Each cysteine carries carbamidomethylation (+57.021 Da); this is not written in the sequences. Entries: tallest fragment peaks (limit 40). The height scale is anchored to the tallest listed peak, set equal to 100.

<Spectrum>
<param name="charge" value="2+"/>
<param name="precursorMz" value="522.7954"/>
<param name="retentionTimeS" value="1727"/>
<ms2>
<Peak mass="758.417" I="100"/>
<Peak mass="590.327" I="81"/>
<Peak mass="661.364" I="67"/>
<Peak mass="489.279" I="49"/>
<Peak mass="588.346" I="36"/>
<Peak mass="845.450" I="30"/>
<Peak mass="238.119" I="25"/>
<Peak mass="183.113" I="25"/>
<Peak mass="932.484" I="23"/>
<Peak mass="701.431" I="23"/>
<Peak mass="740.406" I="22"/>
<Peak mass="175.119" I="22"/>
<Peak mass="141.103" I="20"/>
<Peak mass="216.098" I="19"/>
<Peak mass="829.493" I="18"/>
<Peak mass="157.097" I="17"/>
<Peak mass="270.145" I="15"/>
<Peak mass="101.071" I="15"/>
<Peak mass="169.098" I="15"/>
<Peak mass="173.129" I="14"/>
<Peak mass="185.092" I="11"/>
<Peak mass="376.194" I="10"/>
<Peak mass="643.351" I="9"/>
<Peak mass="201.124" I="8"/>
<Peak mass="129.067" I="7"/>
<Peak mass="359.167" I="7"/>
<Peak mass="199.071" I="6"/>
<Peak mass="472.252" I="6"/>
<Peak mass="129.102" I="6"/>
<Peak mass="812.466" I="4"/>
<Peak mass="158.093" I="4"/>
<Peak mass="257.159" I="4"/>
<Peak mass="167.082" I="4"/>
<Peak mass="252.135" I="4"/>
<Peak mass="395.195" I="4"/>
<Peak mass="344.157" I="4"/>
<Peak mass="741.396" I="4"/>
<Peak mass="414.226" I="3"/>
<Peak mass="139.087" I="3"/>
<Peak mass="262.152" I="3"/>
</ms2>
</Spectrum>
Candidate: TNQLVSQVR, probability 99%
Mods: none; Molecular formula: C43H77N15O15; Calculated monoisotopic mass: 1043.5724 Da; Error: +3.7 ppm; Share of listed intensity explained: 28%; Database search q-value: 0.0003; Neutral mass: 1043.576 Da; Residues whose order the peaks leave open: T1-N2, S6-V8
Fragment matches: y1 (175.12) | y4 (489.28) | y5 (588.35) | y6 (701.43) | y7 (829.49) | b2 (216.10) | b3 (344.16) | y1-NH3 (158.09) | y2-NH3 (257.16) | y4-NH3 (472.25) | y7-NH3 (812.47) | b2-NH3 (199.07) | imm Q (101.07)
Further peaks fit a co-eluting peptide: LSSPATLNSR (2+), giving b2 (201.12) | y2 (262.15) | y3 (376.19) | y5 (590.33) | y6 (661.36) | y7 (758.42) | y8 (845.45) | y9 (932.48)

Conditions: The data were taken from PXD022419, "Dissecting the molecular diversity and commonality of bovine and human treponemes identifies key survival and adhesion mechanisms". Experimental condition: material: cell pellet. The digest was prepared with trypsin. Acquisition instrument: Q Exactive.